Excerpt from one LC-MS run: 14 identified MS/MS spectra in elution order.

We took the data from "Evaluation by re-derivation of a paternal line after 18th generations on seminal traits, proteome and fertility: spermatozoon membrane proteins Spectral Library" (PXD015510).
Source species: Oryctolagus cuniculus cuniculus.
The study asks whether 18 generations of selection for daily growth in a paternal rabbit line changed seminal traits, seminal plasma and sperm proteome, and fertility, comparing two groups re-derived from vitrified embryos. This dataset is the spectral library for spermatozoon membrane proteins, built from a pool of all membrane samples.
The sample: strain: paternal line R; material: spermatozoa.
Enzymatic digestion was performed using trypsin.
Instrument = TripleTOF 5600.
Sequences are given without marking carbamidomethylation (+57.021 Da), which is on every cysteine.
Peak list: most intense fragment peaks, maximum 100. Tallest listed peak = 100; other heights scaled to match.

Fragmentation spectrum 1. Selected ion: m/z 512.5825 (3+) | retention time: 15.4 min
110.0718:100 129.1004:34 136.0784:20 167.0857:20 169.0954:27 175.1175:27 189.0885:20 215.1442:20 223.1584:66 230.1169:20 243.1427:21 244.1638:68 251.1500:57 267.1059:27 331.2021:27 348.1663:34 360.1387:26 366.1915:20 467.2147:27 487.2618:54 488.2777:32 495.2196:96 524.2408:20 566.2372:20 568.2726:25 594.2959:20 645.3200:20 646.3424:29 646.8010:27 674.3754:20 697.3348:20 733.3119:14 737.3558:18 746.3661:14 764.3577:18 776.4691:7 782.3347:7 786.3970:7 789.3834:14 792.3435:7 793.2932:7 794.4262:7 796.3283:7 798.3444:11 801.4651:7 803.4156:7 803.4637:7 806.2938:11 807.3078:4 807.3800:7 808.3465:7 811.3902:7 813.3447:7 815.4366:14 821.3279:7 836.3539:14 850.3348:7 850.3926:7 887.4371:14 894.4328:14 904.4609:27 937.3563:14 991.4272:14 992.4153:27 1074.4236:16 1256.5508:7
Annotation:
244.1638 → y2
331.2021 → y3
674.3754 → y6
803.4156 → y7
904.4609 → y8
251.1500 → b2
495.2196 → b4
733.3119 → b6
991.4272 → b8
646.8010 → b11++
786.3970 → y7-NH3
887.4371 → y8-NH3
348.1663 → b3-H2O
223.1584 → a2
360.1387 → internal-TEE
110.0718 → immonium H
Sequence: HLDEHTEETLSPK
Chance of being right: 99%
Could also be: none found
Molecular formula: C65H102N18O25
Precursor error: -0.4 ppm
Species: Oryctolagus cuniculus

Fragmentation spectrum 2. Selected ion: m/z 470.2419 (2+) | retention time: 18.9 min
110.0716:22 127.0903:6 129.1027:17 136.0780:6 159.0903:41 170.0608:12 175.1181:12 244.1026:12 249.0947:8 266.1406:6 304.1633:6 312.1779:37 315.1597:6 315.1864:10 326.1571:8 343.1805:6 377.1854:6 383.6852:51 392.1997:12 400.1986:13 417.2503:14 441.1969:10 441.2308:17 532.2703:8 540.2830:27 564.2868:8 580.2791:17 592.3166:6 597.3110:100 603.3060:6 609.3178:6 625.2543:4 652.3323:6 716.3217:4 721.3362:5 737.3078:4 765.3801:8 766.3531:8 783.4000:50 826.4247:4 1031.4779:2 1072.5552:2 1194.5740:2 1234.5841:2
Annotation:
175.1181 → y1
312.1779 → y2
540.2830 → y4
597.3110 → y5
783.4000 → y6
392.1997 → y6++
343.1805 → b3
400.1986 → b4
765.3801 → b7
580.2791 → y5-NH3
766.3531 → y6-NH3
383.6852 → y6-NH3++
129.1027 → a2
315.1864 → a3
110.0716 → immonium H
159.0903 → immonium W
Sequence: GVWGVEHR
Chance of being right: 99%
Could also be: none found
Molecular formula: C42H62N14O11
Precursor error: -3.2 ppm
Species: Oryctolagus cuniculus

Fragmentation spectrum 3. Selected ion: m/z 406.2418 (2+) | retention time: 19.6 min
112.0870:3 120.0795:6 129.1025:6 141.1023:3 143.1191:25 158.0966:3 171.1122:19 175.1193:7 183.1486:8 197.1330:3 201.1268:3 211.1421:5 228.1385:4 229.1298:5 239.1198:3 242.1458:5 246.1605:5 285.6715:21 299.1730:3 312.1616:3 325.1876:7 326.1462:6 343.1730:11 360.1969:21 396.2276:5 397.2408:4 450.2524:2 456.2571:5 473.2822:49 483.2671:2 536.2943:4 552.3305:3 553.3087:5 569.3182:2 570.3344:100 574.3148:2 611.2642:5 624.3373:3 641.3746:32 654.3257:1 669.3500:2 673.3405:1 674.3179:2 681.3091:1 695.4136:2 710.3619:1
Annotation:
175.1193 → y1
473.2822 → y4
570.3344 → y5
285.6715 → y5++
641.3746 → y6
171.1122 → b2
242.1458 → b3
396.2276 → b5
456.2571 → y4-NH3
553.3087 → y5-NH3
624.3373 → y6-NH3
143.1191 → a2
397.2408 → parent-H2O++
299.1730 → internal-GQL
325.1876 → internal-VAPG
112.0870 → immonium R-NH3
Sequence: AVAPGQLR
Chance of being right: 98%
Could also be: none found
Molecular formula: C35H62N12O10
Precursor error: -2.6 ppm
Species: Oryctolagus cuniculus

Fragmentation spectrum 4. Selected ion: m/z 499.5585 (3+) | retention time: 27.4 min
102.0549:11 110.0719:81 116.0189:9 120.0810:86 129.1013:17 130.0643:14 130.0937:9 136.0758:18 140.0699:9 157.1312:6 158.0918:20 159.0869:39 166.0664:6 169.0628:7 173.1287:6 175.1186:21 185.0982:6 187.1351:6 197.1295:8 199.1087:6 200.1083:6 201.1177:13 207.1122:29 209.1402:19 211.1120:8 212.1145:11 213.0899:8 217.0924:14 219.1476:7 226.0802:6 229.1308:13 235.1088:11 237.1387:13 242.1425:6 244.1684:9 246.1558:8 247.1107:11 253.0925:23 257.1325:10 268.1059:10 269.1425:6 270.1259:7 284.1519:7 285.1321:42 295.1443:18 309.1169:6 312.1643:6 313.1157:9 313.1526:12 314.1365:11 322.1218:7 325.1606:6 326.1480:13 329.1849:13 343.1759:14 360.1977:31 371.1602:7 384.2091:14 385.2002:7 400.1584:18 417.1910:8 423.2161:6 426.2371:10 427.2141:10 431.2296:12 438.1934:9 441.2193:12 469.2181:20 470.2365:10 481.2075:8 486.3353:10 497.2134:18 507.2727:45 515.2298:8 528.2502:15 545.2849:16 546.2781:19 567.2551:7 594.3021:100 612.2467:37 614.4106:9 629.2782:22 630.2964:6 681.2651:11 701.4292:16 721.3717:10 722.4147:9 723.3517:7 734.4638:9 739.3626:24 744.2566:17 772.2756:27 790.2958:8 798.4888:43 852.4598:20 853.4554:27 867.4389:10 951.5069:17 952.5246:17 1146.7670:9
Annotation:
175.1186 → y1
246.1558 → y2
360.1977 → y3
507.2727 → y4
594.3021 → y5
515.2298 → b4
790.2958 → b6
158.0918 → y1-NH3
229.1308 → y2-NH3
343.1759 → y3-NH3
213.0899 → b2-H2O
497.2134 → b4-H2O
612.2467 → b5-H2O
772.2756 → b6-H2O
102.0549 → a1
110.0719 → immonium H
120.0810 → immonium F
Sequence: ETFHDCISFNAR
Chance of being right: 99%
Could also be: none found
Molecular formula: C64H93N19O21S
Precursor error: +1.5 ppm
Species: Oryctolagus cuniculus

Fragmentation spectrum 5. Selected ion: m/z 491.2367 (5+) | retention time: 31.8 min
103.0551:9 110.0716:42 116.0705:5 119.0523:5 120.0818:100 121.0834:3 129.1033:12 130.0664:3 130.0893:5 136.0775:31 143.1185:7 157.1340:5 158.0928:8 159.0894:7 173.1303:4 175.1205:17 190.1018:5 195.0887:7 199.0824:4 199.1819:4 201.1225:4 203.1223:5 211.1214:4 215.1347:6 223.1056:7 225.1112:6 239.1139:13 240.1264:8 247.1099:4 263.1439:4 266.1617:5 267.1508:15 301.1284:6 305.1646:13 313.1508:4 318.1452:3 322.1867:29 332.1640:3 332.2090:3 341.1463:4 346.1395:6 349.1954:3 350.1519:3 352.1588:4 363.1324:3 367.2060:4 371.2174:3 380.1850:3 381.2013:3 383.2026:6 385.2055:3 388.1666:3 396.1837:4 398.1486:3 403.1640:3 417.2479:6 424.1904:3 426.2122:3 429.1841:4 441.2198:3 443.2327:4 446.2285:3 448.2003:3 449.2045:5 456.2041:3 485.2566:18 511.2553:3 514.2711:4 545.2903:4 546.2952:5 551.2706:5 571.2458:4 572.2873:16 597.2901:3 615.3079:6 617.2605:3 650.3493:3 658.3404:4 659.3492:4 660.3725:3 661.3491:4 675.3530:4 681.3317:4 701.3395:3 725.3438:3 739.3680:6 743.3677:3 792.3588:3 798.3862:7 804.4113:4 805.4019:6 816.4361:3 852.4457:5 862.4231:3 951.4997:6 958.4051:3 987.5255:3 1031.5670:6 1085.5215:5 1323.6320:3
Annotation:
175.1205 → y1
322.1867 → y2
485.2566 → y3
572.2873 → y4
661.3491 → b5
158.0928 → y1-NH3
305.1646 → y2-NH3
701.3395 → y5-H2O
798.3862 → y6-H2O
1085.5215 → b9-NH3
267.1508 → a2
211.1214 → internal-TH-CO
239.1139 → internal-TH
266.1617 → internal-HK
332.1640 → internal-SPF
341.1463 → internal-PQD
388.1666 → internal-YHS
448.2003 → internal-FYH
110.0716 → immonium H
120.0818 → immonium F
136.0775 → immonium Y
121.0834 → immonium F isotope
Sequence: FFTHKPQDTFYHSPFSYFR
Chance of being right: 90%
Could also be: none found
Molecular formula: C120H154N28O29
Precursor error: +1.4 ppm
Species: Oryctolagus cuniculus

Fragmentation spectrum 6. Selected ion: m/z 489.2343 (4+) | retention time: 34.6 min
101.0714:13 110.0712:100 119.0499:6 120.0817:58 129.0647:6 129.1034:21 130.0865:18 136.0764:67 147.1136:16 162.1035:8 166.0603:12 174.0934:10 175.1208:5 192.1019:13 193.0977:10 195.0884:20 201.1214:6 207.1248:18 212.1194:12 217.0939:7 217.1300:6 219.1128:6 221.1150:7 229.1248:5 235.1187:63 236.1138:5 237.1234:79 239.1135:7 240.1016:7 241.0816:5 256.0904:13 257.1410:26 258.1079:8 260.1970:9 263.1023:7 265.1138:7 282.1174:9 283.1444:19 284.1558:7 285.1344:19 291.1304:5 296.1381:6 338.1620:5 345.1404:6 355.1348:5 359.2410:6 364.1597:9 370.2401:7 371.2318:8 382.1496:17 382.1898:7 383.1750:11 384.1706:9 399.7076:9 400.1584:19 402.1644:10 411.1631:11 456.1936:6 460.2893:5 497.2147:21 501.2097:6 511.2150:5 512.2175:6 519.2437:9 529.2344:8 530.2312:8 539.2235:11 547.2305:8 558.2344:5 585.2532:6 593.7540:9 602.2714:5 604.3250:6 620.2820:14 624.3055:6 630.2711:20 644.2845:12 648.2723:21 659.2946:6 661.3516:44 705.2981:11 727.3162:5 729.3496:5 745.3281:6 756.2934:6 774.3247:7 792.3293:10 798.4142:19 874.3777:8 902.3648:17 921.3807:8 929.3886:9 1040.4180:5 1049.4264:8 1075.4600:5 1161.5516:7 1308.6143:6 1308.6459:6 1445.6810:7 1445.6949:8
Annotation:
147.1136 → y1
260.1970 → y2
604.3250 → y5
661.3516 → y6
798.4142 → y7
399.7076 → y7++
1161.5516 → y10
1308.6143 → y11
1445.6810 → y12
265.1138 → b2
129.1034 → y1-H2O
130.0865 → y1-NH3
371.2318 → y3-NH3
237.1234 → a2
282.1174 → internal-HGS
345.1404 → internal-SEQ
382.1898 → internal-FPH
400.1584 → internal-HFD
402.1644 → internal-GSEQ
411.1631 → internal-HGSE
497.2147 → internal-PHFD
501.2097 → internal-DFTH
511.2150 → internal-FDFT
547.2305 → internal-HFDF
644.2845 → internal-PHFDF
745.3281 → internal-PHFDFT
101.0714 → immonium Q
110.0712 → immonium H
120.0817 → immonium F
136.0764 → immonium Y
Sequence: TYFPHFDFTHGSEQIK
Chance of being right: 99%
Could also be: none found
Molecular formula: C92H124N22O26
Precursor error: +1.2 ppm

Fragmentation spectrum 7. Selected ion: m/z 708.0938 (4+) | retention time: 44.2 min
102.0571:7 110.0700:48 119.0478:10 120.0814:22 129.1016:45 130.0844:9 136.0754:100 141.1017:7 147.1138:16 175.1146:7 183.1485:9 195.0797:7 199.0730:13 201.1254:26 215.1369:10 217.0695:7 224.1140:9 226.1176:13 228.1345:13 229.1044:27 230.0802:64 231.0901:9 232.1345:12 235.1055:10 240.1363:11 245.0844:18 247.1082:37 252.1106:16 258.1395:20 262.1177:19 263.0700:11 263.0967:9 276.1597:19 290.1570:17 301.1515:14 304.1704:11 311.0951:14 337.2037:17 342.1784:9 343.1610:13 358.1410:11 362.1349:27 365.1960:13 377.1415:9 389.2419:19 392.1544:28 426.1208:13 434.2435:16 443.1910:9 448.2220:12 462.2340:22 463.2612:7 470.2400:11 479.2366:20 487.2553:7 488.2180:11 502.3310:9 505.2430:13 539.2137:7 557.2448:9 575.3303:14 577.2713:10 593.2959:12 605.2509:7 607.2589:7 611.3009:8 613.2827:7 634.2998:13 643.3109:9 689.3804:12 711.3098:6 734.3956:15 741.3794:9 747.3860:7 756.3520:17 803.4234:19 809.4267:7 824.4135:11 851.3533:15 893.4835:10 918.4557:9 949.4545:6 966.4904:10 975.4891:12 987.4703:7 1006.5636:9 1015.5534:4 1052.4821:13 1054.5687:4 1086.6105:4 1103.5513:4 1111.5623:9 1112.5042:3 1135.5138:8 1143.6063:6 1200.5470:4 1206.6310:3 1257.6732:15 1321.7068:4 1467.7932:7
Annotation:
147.1138 → y1
276.1597 → y2
389.2419 → y3
502.3310 → y4
893.4835 → y7
1006.5636 → y8
1143.6063 → y9
1257.6732 → y11
1467.7932 → y13
734.3956 → y13++
539.2137 → b4
129.1016 → y1-H2O
130.0844 → y1-NH3
247.1082 → b2-CH4SO
362.1349 → b3-CH4SO
228.1345 → internal-IGG
252.1106 → internal-GGH
301.1515 → internal-KGD
342.1784 → internal-INN
343.1610 → internal-DIN
365.1960 → internal-HIN
448.2220 → internal-DFKG
479.2366 → internal-HINN
505.2430 → internal-INNY
575.3303 → internal-PIGGHI
102.0571 → immonium E
110.0700 → immonium H
120.0814 → immonium F
136.0754 → immonium Y
Sequence: YM[Oxidation]DINFDFKGDPIGGHINNYLLEK
Chance of being right: 90%
Could also be: none found
Molecular formula: C129H189N31O39S
Precursor error: -0.7 ppm
Species: Oryctolagus cuniculus

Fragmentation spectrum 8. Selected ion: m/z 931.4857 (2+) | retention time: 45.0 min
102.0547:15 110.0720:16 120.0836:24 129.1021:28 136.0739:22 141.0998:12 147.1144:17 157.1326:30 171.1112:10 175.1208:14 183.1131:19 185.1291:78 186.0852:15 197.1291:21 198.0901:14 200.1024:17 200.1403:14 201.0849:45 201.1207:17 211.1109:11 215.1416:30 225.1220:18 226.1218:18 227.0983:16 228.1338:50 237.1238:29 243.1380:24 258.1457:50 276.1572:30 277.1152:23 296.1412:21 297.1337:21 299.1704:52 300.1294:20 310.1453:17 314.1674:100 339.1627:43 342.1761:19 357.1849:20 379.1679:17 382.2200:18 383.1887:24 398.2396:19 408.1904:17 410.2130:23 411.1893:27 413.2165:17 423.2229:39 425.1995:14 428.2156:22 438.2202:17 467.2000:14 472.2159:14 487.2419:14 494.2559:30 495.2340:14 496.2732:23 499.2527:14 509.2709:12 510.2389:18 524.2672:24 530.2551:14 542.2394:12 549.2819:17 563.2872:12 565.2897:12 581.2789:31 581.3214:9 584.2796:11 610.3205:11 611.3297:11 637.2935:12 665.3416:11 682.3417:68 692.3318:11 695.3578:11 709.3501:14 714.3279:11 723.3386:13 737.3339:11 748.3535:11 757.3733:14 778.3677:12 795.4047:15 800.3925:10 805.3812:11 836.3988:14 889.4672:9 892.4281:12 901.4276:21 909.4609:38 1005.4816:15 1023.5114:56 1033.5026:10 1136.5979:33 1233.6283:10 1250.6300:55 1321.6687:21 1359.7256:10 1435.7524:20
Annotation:
147.1144 → y1
276.1572 → y2
423.2229 → y3
494.2559 → y4
682.3417 → y6
909.4609 → y8
1023.5114 → y9
1136.5979 → y10
1250.6300 → y11
1321.6687 → y12
185.1291 → b2
314.1674 → b3
129.1021 → y1-H2O
258.1457 → y2-H2O
563.2872 → y5-H2O
892.4281 → y8-NH3
1005.4816 → y9-H2O
1233.6283 → y11-NH3
524.2672 → b5-NH3
709.3501 → b7-NH3
157.1326 → a2
299.1704 → internal-LNA
300.1294 → internal-NAN
342.1761 → internal-NLN
413.2165 → internal-LNAN
428.2156 → internal-AELN
102.0547 → immonium E
120.0836 → immonium F
Sequence: IAELNANLNNLTSAFEK
Chance of being right: 98%
Could also be: none found
Molecular formula: C81H132N22O28
Precursor error: -0.7 ppm
Species: Oryctolagus cuniculus

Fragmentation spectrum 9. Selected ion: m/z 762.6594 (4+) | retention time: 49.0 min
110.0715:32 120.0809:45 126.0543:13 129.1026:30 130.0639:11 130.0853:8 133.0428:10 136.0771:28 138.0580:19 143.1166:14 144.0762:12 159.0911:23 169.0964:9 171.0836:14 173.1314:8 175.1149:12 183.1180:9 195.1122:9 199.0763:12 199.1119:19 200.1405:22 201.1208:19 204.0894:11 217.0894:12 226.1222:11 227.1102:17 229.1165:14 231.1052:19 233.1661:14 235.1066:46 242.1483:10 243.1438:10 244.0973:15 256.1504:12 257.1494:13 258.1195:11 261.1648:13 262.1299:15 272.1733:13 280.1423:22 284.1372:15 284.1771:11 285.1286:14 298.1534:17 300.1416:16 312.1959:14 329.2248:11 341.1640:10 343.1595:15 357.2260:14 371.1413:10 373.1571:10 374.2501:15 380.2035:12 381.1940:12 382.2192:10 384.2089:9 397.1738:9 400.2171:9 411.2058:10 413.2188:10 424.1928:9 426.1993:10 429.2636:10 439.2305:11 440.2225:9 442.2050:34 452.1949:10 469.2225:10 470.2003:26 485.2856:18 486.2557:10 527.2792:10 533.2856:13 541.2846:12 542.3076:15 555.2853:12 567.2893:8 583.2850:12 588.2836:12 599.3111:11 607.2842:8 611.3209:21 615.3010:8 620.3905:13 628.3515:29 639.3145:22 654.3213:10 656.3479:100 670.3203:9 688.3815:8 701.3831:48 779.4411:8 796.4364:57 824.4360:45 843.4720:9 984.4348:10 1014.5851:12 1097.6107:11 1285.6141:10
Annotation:
701.3831 → y6
1014.5851 → y9
357.2260 → b3
485.2856 → b4
243.1438 → b4++
542.3076 → b5
656.3479 → b6
824.4360 → b8
129.1026 → y1-H2O
130.0853 → y1-NH3
486.2557 → y4-NH3
227.1102 → b2-NH3
639.3145 → b6-NH3
329.2248 → a3
628.3515 → a6
341.1640 → internal-PWG
343.1595 → internal-DNI
470.2003 → internal-PWGE
583.2850 → internal-PWGEL
654.3213 → internal-PWGELA
159.0911 → immonium W
Sequence: RSLQGNPAPWGELATDNIILTVPTENLK
Chance of being right: 90%
Could also be: none found
Molecular formula: C135H219N37O43
Precursor error: -0.1 ppm

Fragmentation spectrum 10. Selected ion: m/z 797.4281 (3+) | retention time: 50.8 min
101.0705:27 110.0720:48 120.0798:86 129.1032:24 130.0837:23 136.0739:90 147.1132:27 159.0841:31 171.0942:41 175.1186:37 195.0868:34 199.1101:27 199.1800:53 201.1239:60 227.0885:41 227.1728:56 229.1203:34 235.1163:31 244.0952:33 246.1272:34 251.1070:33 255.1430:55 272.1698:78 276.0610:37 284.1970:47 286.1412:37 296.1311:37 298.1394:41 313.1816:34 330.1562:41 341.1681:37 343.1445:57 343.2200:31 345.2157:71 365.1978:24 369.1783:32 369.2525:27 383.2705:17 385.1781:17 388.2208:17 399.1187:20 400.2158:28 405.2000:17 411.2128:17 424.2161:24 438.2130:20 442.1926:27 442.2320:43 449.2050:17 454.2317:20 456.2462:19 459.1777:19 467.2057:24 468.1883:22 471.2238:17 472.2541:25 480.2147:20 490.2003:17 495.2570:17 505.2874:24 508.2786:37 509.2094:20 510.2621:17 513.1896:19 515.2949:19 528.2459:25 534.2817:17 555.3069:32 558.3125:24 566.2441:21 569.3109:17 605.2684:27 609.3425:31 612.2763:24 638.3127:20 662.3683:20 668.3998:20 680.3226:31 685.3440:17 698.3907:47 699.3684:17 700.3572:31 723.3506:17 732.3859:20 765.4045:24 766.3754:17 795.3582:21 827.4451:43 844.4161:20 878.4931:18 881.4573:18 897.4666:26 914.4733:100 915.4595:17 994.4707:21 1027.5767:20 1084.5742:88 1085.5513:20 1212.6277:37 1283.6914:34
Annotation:
175.1186 → y1
272.1698 → y2
698.3907 → y6
827.4451 → y7
914.4733 → y8
1084.5742 → y10
1212.6277 → y11
1283.6914 → y12
227.1728 → b2
284.1970 → b3
383.2705 → b4
668.3998 → b7
255.1430 → y2-NH3
534.2817 → y10-NH3++
199.1800 → a2
286.1412 → internal-VAD
369.2525 → internal-LGVV
449.2050 → internal-VADY
101.0705 → immonium Q
136.0739 → immonium Y
Sequence: ILGVVADYYIAQGLSENQLAPR
Chance of being right: 99%
Could also be: none found
Molecular formula: C108H172N28O33
Precursor error: -0.7 ppm
Species: Oryctolagus cuniculus

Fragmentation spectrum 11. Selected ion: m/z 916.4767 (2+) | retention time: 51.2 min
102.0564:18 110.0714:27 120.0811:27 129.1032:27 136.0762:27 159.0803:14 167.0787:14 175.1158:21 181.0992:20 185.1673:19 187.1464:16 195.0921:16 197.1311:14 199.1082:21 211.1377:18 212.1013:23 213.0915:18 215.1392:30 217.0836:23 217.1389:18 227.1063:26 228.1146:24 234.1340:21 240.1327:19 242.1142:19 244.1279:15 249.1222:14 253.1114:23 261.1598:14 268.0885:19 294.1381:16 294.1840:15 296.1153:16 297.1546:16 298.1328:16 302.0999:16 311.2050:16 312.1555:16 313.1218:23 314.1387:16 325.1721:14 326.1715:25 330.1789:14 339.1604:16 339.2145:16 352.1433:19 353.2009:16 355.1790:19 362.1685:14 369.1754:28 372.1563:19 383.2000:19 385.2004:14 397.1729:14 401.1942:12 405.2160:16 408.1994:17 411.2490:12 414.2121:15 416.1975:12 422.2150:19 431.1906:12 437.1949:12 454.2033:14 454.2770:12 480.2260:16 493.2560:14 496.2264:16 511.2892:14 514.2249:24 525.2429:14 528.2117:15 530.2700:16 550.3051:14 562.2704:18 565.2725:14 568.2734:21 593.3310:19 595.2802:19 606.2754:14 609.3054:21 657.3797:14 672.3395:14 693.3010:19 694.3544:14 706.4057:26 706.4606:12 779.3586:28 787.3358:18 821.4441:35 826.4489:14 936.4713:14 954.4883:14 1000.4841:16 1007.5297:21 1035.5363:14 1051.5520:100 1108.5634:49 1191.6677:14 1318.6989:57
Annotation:
175.1158 → y1
593.3310 → y5
706.4057 → y6
821.4441 → y7
936.4713 → y8
1007.5297 → y9
1108.5634 → y10
1318.6989 → y12
385.2004 → b4
185.1673 → a2
120.0811 → immonium F
Sequence: LVGDEPLTADDLSAFLR
Chance of being right: 90%
Could also be: none found
Molecular formula: C81H130N20O28
Precursor error: +1.4 ppm
Species: Oryctolagus cuniculus

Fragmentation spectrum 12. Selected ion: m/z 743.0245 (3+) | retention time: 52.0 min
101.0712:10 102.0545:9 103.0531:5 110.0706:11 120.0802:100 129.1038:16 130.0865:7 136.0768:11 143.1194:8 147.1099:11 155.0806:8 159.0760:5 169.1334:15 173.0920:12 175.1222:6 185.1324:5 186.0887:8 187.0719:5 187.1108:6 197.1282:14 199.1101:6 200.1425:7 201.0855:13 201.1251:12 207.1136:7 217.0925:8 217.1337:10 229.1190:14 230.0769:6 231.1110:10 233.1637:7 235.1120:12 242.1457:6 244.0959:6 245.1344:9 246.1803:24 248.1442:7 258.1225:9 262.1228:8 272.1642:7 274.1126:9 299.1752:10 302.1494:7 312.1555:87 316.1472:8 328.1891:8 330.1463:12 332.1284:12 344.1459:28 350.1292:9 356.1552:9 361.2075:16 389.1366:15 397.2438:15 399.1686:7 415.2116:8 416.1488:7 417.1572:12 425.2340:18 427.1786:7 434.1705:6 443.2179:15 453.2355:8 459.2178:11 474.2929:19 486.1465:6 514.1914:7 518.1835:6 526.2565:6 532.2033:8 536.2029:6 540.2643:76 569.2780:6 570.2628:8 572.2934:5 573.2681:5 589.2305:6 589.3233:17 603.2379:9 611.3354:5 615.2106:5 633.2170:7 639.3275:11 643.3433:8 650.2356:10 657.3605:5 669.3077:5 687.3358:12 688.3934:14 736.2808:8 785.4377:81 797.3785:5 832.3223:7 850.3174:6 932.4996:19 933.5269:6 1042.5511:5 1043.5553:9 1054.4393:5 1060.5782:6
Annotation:
147.1099 → y1
246.1803 → y2
361.2075 → y3
474.2929 → y4
589.3233 → y5
688.3934 → y6
785.4377 → y7
932.4996 → y8
1060.5782 → y9
201.0855 → b2
736.2808 → b7
850.3174 → b8
130.0865 → y1-NH3
572.2934 → y5-NH3
1042.5511 → y9-H2O
1043.5553 → y9-NH3
330.1463 → b3-H2O
532.2033 → b5-H2O
603.2379 → b6-H2O
832.3223 → b8-H2O
102.0545 → a1
173.0920 → a2
312.1555 → internal-PVD
344.1459 → internal-DLD
540.2643 → internal-PVDLD
101.0712 → immonium Q
120.0802 → immonium F
Sequence: EAFSDADNFGIQFPVDLDVK
Chance of being right: 99%
Could also be: none found
Molecular formula: C101H147N23O34
Precursor error: +1.6 ppm
Species: Oryctolagus cuniculus

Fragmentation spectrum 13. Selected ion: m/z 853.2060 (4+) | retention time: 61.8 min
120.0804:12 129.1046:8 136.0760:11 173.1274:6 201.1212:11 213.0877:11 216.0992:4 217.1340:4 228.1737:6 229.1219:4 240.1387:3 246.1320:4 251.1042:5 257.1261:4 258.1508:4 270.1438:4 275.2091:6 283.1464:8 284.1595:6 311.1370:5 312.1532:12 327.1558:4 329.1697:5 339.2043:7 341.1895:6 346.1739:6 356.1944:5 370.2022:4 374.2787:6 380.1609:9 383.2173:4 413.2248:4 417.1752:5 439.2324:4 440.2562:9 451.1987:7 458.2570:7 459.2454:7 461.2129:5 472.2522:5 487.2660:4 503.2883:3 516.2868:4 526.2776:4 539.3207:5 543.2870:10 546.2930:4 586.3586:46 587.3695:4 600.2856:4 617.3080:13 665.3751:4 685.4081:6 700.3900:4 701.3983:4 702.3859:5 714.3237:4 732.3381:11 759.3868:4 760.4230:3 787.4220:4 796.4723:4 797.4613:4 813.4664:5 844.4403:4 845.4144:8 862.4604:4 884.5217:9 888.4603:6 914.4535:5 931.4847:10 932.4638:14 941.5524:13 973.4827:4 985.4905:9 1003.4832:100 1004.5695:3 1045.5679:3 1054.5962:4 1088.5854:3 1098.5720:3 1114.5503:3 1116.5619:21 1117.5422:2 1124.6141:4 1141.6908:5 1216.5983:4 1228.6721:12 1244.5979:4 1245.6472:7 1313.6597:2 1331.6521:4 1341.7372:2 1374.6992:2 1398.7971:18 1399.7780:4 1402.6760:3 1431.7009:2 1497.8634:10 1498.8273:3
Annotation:
275.2091 → y2
374.2787 → y3
586.3586 → y5
884.5217 → y8
941.5524 → y9
1228.6721 → y12
1398.7971 → y14
1497.8634 → y15
1004.5695 → y19++
543.2870 → b5
787.4220 → b7
888.4603 → b8
1003.4832 → b9
1116.5619 → b10
1331.6521 → b12
1402.6760 → b13
1088.5854 → b31+++
1124.6141 → y11-NH3
797.4613 → y16-NH3++
985.4905 → b9-H2O
1098.5720 → b10-H2O
1313.6597 → b12-H2O
1374.6992 → a13
213.0877 → internal-PD
216.0992 → internal-QS
251.1042 → internal-YS
257.1261 → internal-GAQ
283.1464 → internal-FY-CO
311.1370 → internal-FY
312.1532 → internal-VPD
346.1739 → internal-PFT
356.1944 → internal-GAQV
472.2522 → internal-SLDR
120.0804 → immonium F
136.0760 → immonium Y
Sequence: ASLDRPFTDLQSAFYSIVGLSSLGAQVPDVKK
Chance of being right: 99%
Could also be: none found
Molecular formula: C154H245N39O48
Precursor error: +0.6 ppm
Species: Oryctolagus cuniculus

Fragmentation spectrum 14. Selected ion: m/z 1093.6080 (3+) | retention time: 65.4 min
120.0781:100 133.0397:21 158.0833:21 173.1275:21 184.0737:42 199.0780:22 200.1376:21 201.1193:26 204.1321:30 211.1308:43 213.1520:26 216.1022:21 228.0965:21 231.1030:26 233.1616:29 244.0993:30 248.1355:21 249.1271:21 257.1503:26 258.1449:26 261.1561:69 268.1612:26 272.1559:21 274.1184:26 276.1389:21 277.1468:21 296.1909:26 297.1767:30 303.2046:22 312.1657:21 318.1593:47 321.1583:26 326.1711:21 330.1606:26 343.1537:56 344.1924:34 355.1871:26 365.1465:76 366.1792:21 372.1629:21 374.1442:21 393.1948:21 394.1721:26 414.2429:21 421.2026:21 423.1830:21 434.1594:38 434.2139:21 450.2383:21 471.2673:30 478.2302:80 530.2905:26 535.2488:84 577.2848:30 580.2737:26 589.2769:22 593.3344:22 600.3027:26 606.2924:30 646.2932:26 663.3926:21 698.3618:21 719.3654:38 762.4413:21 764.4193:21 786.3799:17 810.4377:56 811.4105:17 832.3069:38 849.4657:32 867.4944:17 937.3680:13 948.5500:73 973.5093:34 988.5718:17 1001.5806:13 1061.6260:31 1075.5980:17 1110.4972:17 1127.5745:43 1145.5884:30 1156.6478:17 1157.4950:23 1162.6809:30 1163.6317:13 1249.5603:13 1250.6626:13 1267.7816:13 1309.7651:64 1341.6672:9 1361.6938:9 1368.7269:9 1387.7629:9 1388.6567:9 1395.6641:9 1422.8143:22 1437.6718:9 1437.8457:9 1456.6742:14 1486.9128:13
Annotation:
663.3926 → y5
762.4413 → y6
948.5500 → y8
1061.6260 → y9
1162.6809 → y10
1309.7651 → y11
1422.8143 → y12
600.3027 → b6
810.4377 → b8
973.5093 → b9
1145.5884 → b11
1127.5745 → b11-H2O
1368.7269 → b14-H2O
1250.6626 → b25-NH3++
216.1022 → a3
120.0781 → immonium F
Sequence: DAGVKEPIYATIGAGVVNTIFTIVSVFLVER
Chance of being right: 90%
Could also be: none found
Molecular formula: C152H244N36O44
Precursor error: +1.8 ppm